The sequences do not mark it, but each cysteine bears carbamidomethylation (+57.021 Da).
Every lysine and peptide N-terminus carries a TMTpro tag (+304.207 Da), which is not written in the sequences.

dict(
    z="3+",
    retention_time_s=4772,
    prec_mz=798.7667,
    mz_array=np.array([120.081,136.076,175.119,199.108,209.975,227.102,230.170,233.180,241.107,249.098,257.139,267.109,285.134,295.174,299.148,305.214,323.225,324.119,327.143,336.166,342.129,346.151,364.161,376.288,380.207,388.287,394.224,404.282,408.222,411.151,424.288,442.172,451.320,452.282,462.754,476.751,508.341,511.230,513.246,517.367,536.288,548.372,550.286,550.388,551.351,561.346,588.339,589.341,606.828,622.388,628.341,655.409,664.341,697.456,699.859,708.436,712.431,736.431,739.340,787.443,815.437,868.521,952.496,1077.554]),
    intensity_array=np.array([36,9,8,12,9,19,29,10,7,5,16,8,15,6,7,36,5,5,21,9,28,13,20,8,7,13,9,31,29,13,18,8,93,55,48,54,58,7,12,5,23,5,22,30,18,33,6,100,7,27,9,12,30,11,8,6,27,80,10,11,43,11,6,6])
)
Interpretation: FHPEHFLDAQGNFVK
Est. probability: 0.99
Modifications: only the fixed ones
Theoretical neutral mass: 2393.2777 Da
Intensity explained: 58%
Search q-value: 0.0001
Precursor neutral mass: 2393.278 Da
Order taken from the database: P3-E4, G11-N12
Matched peaks:
  120.081 F immonium
  199.108 PE-CO internal
  227.102 PE internal
  249.098 EH-H2O internal
  257.139 HF-CO internal
  267.109 EH internal
  285.134 HF internal
  295.174 b2 2+
  305.214 tag ion
  346.151 HPE-H2O internal
  364.161 HPE internal
  408.222 b4 2+
  424.288 a1
  451.320 y1
  452.282 b1
  476.751 b5 2+
  511.230 PEHF internal
  513.246 HFLD internal
  550.286 b6 2+
  550.388 y2
  561.346 a2
  589.341 b2
  606.828 b7 2+
  664.341 b8 2+
  697.456 y3
  699.859 b9 2+
  739.340 PEHFLD internal
  787.443 a4
  815.437 b4
  868.521 y5
  952.496 b5

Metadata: The sample derives from Rattus norvegicus. Sample conditions: strain: Wistar (RjHan:WI), male; material: liver; fraction: 2. The digestion used trypsin. Peptides were fragmented with HCD and the spectra were recorded on Q Exactive HF.